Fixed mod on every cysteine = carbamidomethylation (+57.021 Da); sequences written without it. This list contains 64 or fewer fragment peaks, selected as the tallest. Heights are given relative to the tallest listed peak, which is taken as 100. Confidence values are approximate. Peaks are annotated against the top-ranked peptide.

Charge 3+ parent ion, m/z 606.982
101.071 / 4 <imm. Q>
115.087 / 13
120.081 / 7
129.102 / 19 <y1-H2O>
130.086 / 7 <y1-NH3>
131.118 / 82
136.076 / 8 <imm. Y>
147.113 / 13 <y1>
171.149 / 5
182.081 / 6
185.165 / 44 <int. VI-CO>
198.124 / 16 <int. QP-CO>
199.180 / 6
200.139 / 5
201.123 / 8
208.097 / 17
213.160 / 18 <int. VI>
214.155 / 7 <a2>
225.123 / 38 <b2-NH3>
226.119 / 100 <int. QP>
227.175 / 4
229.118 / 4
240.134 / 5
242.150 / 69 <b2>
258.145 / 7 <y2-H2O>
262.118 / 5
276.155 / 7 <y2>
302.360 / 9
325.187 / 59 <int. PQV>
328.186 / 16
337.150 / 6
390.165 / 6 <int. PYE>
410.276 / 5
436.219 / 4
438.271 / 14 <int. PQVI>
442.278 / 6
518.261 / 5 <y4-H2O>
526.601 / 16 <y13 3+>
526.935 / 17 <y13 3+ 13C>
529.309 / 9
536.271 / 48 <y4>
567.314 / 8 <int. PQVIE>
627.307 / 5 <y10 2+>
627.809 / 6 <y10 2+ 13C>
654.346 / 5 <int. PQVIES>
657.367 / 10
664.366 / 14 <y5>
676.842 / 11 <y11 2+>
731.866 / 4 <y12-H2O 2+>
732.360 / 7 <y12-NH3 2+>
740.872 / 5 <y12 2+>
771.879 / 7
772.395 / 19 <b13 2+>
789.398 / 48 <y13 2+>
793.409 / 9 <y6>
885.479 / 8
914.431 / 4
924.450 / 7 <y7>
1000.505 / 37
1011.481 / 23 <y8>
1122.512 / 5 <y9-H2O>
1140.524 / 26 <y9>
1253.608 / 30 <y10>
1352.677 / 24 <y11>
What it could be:
1. LQPQVIESMEKPYEK (99%)
PTMs: none
Theoretical neutral mass: 1817.9233 Da
Share of listed intensity explained: 73%
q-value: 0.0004
Measured neutral mass: 1817.924 Da
Order not shown by the fragments: L1-Q2, P12-Y13

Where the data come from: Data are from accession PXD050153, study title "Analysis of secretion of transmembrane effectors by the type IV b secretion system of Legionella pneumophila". organism=Legionella pneumophila. enzyme=trypsin. The measurements used Q Exactive as the mass spectrometer and HCD for fragmentation.